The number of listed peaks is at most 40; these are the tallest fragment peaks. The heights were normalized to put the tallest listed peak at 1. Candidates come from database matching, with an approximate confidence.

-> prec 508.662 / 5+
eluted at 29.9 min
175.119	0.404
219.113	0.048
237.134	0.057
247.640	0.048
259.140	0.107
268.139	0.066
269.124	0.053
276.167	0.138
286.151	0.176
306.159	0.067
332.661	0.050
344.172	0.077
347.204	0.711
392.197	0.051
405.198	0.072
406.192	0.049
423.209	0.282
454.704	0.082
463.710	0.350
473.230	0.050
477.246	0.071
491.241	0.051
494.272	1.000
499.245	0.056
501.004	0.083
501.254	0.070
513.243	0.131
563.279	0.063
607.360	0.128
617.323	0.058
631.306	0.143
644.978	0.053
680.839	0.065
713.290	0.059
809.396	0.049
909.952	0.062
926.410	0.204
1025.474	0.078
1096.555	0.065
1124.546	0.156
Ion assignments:
ion	m/z
y1	175.119
y2	276.167
y3	347.204
y4	494.272
y4 2+	247.640
y5	607.360
b2	286.151
b3	423.209
b6 2+	332.661
b7 2+	406.192
b8	926.410
b8 2+	463.710
b9	1025.474
b9 2+	513.243
b10	1124.546
b11 2+	631.306
b12 2+	680.839
b17 2+	909.952
b18 3+	644.978
y2-NH3	259.140
y4-NH3	477.246
b2-H2O	268.139
b2-NH3	269.124
b3-H2O	405.198
b8-H2O 2+	454.704
a10	1096.555
int FA	219.113
int VH	237.134
Candidate: ERHPGSFDVVHVKDSAGNIFATR
Reliability: 0.99
Other possibilities: -
Elemental formula: C111H171N35O34 | Explained intensity: 87% | Bonds covered: 15 of 22 | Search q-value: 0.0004 | Precursor neutral mass: 2538.274 Da

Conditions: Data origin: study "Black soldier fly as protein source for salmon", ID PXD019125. The sample was prepared from Salmo salar. Skin mucus soluble protein (20 µg in PBS, pH 8 with ammonium bicarbonate) digested with trypsin overnight; nanoLC (Ultimate 3000) coupled to Q Exactive LC-MS/MS; MaxQuant label-free (MaxLFQ) quantification against salmon proteome. Recorded for this sample: material: skin mucus; time: 7 weeks of feeding. Enzymatic digestion was performed using trypsin. Fragment spectra were generated by HCD and measured on Q Exactive.